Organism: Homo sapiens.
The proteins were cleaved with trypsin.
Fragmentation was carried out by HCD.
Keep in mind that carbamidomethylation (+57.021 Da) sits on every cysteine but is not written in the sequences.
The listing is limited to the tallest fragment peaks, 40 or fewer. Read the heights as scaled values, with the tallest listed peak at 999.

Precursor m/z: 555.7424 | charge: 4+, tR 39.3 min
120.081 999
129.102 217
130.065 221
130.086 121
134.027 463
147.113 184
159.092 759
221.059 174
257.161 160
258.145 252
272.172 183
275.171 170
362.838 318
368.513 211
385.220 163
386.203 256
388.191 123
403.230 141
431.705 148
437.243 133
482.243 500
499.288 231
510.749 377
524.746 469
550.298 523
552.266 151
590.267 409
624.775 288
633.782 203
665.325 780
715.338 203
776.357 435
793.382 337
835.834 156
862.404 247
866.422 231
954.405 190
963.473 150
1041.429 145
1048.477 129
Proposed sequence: KREDGEFWMSCQ(deam)DFQQK, 0.99
PTMs: deamidation on Q12 | Chemical formula: C95H138N26O32S2 | Theoretical neutral mass: 2218.9412 Da | Mass error: -0.3 ppm | Cleavages seen: 10 of 16 | Protein: Calpain-13 (CAPN13, Q6MZZ7) | Neutral mass: 2218.940 Da | Order not shown by the fragments: K1-E6, C11-Q12
Peak identities:
147.113	y1
275.171	y2
403.230	y3
550.298	y4
665.325	y5
954.405	y7
1041.429	y8
715.338	b6
862.404	b7
431.705	b7++
1048.477	b8
524.746	b8++
590.267	b9++
633.782	b10++
835.834	b13++
129.102	y1-H2O
130.086	y1-NH3
257.161	y2-H2O
258.145	y2-NH3
385.220	y3-H2O
386.203	y3-NH3
776.357	y6-H2O
624.775	b10-H2O++
120.081	imm F
159.092	imm W